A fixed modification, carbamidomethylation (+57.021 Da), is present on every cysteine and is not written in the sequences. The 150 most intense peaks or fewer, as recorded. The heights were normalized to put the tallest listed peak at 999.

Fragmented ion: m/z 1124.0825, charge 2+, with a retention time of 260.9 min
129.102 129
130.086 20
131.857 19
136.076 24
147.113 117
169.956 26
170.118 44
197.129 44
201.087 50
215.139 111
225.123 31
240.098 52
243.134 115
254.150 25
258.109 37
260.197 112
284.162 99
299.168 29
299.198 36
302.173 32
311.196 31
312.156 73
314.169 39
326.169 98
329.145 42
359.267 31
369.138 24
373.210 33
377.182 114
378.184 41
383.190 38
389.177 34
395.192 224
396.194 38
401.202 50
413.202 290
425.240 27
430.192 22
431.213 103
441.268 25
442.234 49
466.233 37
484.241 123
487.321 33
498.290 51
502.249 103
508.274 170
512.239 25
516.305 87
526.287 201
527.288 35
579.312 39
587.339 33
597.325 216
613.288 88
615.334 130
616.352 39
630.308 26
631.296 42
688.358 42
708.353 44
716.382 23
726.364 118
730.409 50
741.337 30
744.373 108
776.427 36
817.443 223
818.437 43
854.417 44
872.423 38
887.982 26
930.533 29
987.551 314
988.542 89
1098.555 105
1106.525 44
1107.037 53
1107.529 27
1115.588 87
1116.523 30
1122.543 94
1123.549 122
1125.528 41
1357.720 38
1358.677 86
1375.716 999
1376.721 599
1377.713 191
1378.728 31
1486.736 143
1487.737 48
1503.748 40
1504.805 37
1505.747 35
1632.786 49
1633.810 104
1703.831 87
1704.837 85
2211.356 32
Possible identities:
1) EITSLAEQPYQGLSNEQVLK (confidence 99%)
Elemental formula: C98H159N25O35
Monoisotopic mass: 2246.1430 Da
Matched intensity: 66%
Backbone bonds with an ion: 15 of 19
Stretches of unproven order: E1-I2, T3-S4, P9-Y10, N15-E16
Ion assignments: 1375.716: y12 | 1376.721: y12+i | 987.551: y9 | 413.202: b4-H2O | 817.443: y7 | 597.325: b6-H2O | 526.287: b5-H2O | 1486.736: y13-NH3 | 615.334: b6 | 129.102: y1-H2O | 726.364: b7-H2O | 147.113: y1 | 243.134: b2 | 260.197: y2 | 215.139: a2 | 744.373: b7 | 1098.555: y10-NH3 | 431.213: b4 | 284.162: internal ITS-H2O | 326.169: b3-H2O | 1115.588: y10 | 1703.831: y15 | 1358.677: y12-NH3 | 1704.837: y15+i | 240.098: internal EQ-H2O | 401.202: internal SLAE | 201.087: internal AE | 730.409: y6 | 1487.737: y13-NH3+i | 854.417: b8-H2O | 329.145: internal AEQ | 688.358: y12^2 | 1503.748: y13 | 314.169: internal LAE | 872.423: b8 | 1357.720: y12-H2O | 258.109: internal EQ | 527.288: b5-H2O+i | 487.321: y4 | 587.339: a6 | 373.210: internal TSLA | 302.173: internal ITS | 359.267: y3 | 225.123: b2-H2O | 930.533: y8 | 299.168: internal QGL | 136.076: Y immonium | 716.382: a7 | 130.086: y1-NH3

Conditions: Sampled organism(s): Homo sapiens. The sample: extract: multidrug inhibitor bead kinase enrichment; method: 2 m monolithic silica-C18 column, Q Exactive. Note that fragmentation was by HCD.